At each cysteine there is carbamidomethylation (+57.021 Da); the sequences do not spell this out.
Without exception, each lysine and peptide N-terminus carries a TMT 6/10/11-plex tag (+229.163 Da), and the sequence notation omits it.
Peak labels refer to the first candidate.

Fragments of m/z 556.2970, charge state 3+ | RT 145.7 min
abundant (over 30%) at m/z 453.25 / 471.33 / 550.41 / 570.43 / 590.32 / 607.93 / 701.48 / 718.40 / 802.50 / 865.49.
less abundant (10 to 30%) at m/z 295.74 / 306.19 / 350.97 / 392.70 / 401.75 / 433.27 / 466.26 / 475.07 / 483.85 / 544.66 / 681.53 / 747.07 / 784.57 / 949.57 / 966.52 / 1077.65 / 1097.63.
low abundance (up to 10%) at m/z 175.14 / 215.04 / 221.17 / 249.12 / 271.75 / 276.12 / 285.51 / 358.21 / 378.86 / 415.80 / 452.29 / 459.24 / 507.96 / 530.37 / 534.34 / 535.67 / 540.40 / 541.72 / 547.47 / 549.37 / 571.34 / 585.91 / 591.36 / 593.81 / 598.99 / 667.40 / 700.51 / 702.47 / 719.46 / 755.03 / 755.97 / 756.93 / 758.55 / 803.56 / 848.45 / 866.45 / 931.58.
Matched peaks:
* 175.14 = y1
* 306.19 = y2
* 453.25 = y3
* 590.32 = y4
* 295.74 = y4(2+)
* 718.40 = y5
* 865.49 = y6
* 433.27 = y6(2+)
* 966.52 = y7
* 483.85 = y7(2+)
* 1097.63 = y8
* 549.37 = y8(2+)
* 358.21 = b1
* 471.33 = b2
* 570.43 = b3
* 701.48 = b4
* 802.50 = b5
* 401.75 = b5(2+)
* 949.57 = b6
* 1077.65 = b7
* 607.93 = b8(2+)
* 681.53 = b9(2+)
* 747.07 = b10(2+)
* 848.45 = y6-17
* 540.40 = y8-18(2+)
* 784.57 = b5-18
* 392.70 = b5-18(2+)
* 931.58 = b6-18
* 466.26 = b6-18(2+)
* 530.37 = b7-18(2+)
* 550.41 = parent-18(3+)
* 571.34 = b3 13C
* 591.36 = y4 13C
* 702.47 = b4 13C
* 719.46 = y5 13C
* 803.56 = b5 13C
* 866.45 = y6 13C
Candidate sequences: {"QLVMTFQHFMR": "secure"}
Chemical formula: C73[13C]4H120N19[15N]O17S2
Matched intensity: 84%
Cleavages seen: 10 of 10
Protein: Histone-lysine N-methyltransferase SMYD3 (SMYD3, Q9H7B4)
Observed mass: 1665.869 Da

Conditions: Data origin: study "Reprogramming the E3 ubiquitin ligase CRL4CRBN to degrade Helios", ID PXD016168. Sampled organism(s): Homo sapiens. The study develops small-molecule molecular glues that reprogram the CRL4-CRBN E3 ligase to degrade the Treg transcription factor Helios. Global proteomics in Jurkat cells treated with DMSO (triplicate) or 1 µM of compound ALV1 or ALV2 for 4 hours assesses degradation selectivity, with all conditions multiplexed in one TMT 11-plex pool analysed as 24 fractions. Sample details: run type: fraction series; strain: Jurkat; material: cells; health: T-cell acute lymphoblastic leukemia cell line; time: 4 hours; tmt channels: vehicle (DMSO) x3, ALV1 1 µM, ALV2 1 µM; fraction: 10. Enzyme used for proteolysis: trypsin. The instrument was Orbitrap Fusion Lumos, and the fragmentation method was CID. Fragment tolerance: 0.5 m/z.